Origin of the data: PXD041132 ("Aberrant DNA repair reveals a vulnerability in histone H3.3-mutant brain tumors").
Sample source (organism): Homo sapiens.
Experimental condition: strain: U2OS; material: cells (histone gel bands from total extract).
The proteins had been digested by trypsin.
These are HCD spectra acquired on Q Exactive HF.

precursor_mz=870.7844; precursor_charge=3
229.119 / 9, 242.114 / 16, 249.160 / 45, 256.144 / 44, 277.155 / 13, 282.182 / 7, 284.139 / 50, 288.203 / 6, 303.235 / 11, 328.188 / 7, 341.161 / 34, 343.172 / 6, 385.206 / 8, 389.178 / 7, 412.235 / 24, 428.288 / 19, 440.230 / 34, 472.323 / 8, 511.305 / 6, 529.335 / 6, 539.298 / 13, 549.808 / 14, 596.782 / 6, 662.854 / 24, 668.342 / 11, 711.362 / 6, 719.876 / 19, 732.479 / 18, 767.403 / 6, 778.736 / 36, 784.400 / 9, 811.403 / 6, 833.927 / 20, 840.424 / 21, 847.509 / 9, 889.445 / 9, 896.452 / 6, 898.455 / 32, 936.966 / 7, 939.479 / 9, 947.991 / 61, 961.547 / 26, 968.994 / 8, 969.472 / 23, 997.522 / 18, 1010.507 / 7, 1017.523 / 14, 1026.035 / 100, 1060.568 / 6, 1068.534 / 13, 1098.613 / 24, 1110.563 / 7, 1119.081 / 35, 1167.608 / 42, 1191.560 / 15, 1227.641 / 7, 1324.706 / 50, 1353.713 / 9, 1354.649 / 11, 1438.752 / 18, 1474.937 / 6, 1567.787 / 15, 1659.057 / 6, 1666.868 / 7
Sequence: LYPWGVVEVENPEHNDFLK(prop)LR (probable, 90%)
Mods: propionylation on K19
Explained intensity: 77%
Source protein: Septin-2 (SEPTIN2, Q15019)
Residues: 257-277
Taxon: Homo sapiens
Order taken from the database: L1-Y2, F17-L18, L20-R21
Ion assignments: [(288.203, "y(2) +LR"), (472.323, "y(3) +K(prop)"), (732.479, "y(5) +FL"), (847.509, "y(6) +D"), (961.547, "y(7) +N"), (1098.613, "y(8) +H"), (549.808, "y(8)²⁺"), (1227.641, "y(9) +E"), (1324.706, "y(10) +P"), (662.854, "y(10)²⁺"), (1438.752, "y(11) +N"), (719.876, "y(11)²⁺"), (1567.787, "y(12) +E"), (784.400, "y(12)²⁺"), (1666.868, "y(13) +V"), (833.927, "y(13)²⁺"), (898.455, "y(14)²⁺ +E"), (947.991, "y(15)²⁺ +V"), (997.522, "y(16)²⁺ +V"), (1026.035, "y(17)²⁺ +G"), (1119.081, "y(18)²⁺ +W"), (1167.608, "y(19)²⁺ +P"), (778.736, "y(19)³⁺"), (277.155, "b(2) +LY"), (711.362, "y(11)-NH3²⁺"), (889.445, "y(14)-H2O²⁺"), (939.479, "y(15)-NH3²⁺"), (1017.523, "y(17)-NH3²⁺"), (1110.563, "y(18)-NH3²⁺"), (249.160, "a(2)"), (229.119, "internal VE"), (256.144, "internal PW-CO"), (284.139, "internal PW"), (328.188, "internal VVE"), (341.161, "internal PWG"), (440.230, "internal PWGV"), (539.298, "internal PWGVV"), (668.342, "internal PWGVVE")]